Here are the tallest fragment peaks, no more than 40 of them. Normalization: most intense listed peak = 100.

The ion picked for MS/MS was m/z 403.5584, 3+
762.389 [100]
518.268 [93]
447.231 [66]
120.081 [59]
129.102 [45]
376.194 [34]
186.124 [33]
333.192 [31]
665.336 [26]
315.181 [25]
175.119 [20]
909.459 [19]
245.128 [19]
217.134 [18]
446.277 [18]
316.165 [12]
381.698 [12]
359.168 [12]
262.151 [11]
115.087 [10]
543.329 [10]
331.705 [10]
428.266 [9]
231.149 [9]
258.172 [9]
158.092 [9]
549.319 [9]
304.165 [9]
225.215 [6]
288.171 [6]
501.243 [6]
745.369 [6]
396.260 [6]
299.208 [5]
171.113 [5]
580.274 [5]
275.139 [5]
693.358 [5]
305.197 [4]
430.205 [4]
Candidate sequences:
  TEAVPPALPASR	65%
Precursor neutral mass: 1207.653 Da
Explained peaks: {"158.092": "y1-NH3", "175.119": "y1", "245.128": "y2-NH3", "262.151": "y2", "315.181": "y3-H2O", "316.165": "y3-NH3", "333.192": "y3", "543.329": "y5"}

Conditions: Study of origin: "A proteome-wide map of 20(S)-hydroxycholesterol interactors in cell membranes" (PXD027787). Origin (species): Mus musculus. Recorded for this sample: strain: NIH3T3; material: cell lysate; extract: biotinylated 20(S)-hydroxycholesterol probe pulldown. The sample was digested using trypsin. The data were collected using HCD fragmentation.